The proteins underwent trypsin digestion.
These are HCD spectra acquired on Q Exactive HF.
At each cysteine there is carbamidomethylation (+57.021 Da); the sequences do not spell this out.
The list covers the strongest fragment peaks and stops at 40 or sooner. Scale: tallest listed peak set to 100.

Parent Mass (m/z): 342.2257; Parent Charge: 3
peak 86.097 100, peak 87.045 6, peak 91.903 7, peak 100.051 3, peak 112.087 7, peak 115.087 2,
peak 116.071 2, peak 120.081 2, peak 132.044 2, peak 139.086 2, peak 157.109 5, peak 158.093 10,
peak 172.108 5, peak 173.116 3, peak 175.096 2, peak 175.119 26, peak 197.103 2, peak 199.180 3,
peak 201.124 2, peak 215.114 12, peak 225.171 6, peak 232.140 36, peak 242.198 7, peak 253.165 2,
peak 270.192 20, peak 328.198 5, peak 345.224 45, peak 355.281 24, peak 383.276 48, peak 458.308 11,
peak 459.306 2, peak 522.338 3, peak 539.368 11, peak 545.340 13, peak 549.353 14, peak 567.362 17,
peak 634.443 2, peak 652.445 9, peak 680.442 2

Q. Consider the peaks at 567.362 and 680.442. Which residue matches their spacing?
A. Difference 113.080, in line with leucine or isoleucine (L/I) (residue mass 113.084).

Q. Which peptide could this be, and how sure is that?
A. RLLPSLIGR - secure

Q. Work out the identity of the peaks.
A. [(175.119, "y1 +R"), (232.140, "y2 +G"), (345.224, "y3 +I"), (173.116, "y3^2+"), (458.308, "y4 +L"), (545.340, "y5 +S"), (270.192, "b2 +RL"), (383.276, "b3 +L"), (567.362, "b5 +PS"), (680.442, "b6 +L"), (157.109, "y1-H2O"), (158.093, "y1-NH3"), (215.114, "y2-NH3"), (328.198, "y3-NH3"), (253.165, "b2-NH3"), (549.353, "b5-H2O"), (242.198, "a2"), (355.281, "a3"), (539.368, "a5"), (652.445, "a6"), (201.124, "int. SL"), (86.097, "immonium L/I"), (112.087, "immonium R-NH3")]

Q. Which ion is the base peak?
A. m/z 86.097 is immonium L/I: the immonium ion of leucine or isoleucine.

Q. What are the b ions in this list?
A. b2, b3, b5 and b6.

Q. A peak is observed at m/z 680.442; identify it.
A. Peak at m/z 680.442, assigned b6: the first 6 residues (RLLPSL), charge 1+.